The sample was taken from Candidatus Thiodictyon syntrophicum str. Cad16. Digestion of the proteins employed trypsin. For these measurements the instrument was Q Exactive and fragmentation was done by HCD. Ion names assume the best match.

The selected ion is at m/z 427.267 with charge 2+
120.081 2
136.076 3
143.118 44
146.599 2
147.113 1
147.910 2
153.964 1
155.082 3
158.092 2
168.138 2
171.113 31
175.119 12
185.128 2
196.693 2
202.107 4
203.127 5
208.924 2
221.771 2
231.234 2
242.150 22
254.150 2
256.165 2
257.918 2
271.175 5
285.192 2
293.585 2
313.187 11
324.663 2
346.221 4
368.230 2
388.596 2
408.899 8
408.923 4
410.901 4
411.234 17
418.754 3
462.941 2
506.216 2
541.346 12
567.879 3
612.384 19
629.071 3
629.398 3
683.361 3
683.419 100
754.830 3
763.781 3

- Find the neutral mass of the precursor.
  The value is 852.519 Da, the product of (m/z − 1.00728) and 2.

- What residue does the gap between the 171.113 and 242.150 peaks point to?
  The two peaks differ by 71.037; this matches alanine (A), residue mass 71.037.

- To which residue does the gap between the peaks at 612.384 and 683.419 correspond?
  The step is 71.035; alanine (A) has residue mass 71.037 and matches it.

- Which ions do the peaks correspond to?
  [(175.12, "y1+"), (541.35, "y5+"), (271.18, "y5++"), (612.38, "y6+"), (683.42, "y7+"), (171.11, "b2+"), (242.15, "b3+"), (313.19, "b4+"), (158.09, "y1-NH3+"), (411.23, "y4-NH3+"), (143.12, "a2+"), (285.19, "a4+"), (418.75, "parent-NH3++"), (155.08, "int(PG)"), (185.13, "int(AI)"), (254.15, "int(PGV)"), (256.17, "int(AAI)")]

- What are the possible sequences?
  AVAAIPGVR
Confidence: very strong

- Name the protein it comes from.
  Electron transfer flavoprotein subunit alpha (THSYN_06235, A0A2K8U4S9), residues 47 to 55 (shared; other genes: 1).

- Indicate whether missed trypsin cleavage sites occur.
  Missed sites: 0.

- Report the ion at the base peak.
  Ion y7+ is the peak at m/z 683.419: the last 7 residues (AAIPGVR), charge 1+.